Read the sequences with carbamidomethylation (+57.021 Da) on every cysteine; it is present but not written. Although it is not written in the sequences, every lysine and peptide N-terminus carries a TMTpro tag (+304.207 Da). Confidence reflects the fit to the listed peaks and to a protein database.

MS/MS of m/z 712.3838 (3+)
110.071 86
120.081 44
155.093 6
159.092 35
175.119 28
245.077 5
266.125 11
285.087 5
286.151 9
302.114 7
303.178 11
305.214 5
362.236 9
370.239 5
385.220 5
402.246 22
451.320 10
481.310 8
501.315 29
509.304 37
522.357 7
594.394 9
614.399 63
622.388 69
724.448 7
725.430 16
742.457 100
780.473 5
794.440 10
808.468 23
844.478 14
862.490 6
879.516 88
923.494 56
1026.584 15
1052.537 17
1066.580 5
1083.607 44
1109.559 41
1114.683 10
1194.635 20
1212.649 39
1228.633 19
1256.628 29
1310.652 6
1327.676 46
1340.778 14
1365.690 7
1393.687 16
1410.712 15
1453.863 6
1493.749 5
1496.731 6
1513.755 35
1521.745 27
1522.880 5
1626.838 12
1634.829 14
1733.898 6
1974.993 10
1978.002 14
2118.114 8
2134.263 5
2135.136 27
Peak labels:
y1	175.119
y2	303.178
y3	402.246
y4	501.315
y5	614.399
y6	742.457
y7	879.516
y8	1026.584
y9	1083.607
y10	1212.649
y11	1327.676
y12	1513.755
y13	1626.838
b1	362.236
b2	509.304
b3	622.388
b4	808.468
b5	923.494
b6	1052.537
b7	1109.559
b8	1256.628
b9	1393.687
b10	1521.745
b11	1634.829
b12	1733.898
y2-NH3	286.151
y3-NH3	385.220
y6-NH3	725.430
y7-NH3	862.490
y9-NH3	1066.580
y10-H2O	1194.635
y11-NH3	1310.652
y12-NH3	1496.731
a2	481.310
a3	594.394
a4	780.473
a8	1228.633
a9	1365.690
a10	1493.749
prec	2135.136
int(DE)	245.077
int(HQ)	266.125
int(WD)	302.114
immonium H	110.071
immonium F	120.081
immonium W	159.092
tag ion	305.214
Potential peptides:
#1 GFLWDEGFHQLVVQR - near certain
Formula: C94[13C]7H148N24[15N]2O25; Mass error: +0.5 ppm; Protein's organism: Rattus norvegicus; Residues the ladder does not order: none

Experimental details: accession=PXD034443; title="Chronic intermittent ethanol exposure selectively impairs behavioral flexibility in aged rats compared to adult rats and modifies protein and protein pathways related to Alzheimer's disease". Taxon: Rattus norvegicus. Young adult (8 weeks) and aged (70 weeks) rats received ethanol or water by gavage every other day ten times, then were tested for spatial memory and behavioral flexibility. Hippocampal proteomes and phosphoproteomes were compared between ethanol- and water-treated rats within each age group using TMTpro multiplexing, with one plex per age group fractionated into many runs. Proteolysis: trypsin. The instrument used was Q Exactive HF.